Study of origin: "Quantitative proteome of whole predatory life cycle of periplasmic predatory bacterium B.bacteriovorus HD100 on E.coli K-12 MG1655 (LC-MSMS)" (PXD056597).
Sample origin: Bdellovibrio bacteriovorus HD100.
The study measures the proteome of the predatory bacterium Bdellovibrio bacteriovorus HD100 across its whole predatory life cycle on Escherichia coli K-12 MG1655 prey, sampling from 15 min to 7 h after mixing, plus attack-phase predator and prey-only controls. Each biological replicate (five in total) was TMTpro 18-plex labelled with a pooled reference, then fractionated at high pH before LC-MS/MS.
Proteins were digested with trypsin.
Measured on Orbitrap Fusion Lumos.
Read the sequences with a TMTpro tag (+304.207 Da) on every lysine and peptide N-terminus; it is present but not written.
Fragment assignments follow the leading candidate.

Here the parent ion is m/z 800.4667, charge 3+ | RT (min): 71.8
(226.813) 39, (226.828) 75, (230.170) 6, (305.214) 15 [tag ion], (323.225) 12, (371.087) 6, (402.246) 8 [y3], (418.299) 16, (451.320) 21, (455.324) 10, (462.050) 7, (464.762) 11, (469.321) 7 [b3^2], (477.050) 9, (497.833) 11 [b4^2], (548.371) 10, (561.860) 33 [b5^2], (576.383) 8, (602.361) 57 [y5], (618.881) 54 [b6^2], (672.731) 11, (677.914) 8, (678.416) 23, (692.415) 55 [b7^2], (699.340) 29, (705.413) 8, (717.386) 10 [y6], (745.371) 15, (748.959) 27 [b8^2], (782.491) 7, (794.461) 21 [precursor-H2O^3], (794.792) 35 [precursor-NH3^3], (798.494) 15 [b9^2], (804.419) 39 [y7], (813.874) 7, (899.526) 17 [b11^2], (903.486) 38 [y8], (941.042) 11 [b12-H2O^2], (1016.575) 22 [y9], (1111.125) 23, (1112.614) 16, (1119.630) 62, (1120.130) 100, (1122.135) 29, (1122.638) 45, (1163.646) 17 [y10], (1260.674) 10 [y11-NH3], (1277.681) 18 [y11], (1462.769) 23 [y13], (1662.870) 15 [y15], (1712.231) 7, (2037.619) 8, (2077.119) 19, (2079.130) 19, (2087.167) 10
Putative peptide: KSLGQNFLVSDTVINR (0.99)
Mods: only the fixed ones; Formula: C94[13C]14H181N25[15N]4O31; Share of listed intensity explained: 45%; Bond coverage: 11 of 15; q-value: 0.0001; Source protein: Ribosomal RNA small subunit methyltransferase A (rsmA, Q6MQ47); Taxon: Bdellovibrio bacteriovorus; Residues the ladder does not order: S2-L3, T12-V13, I14-R16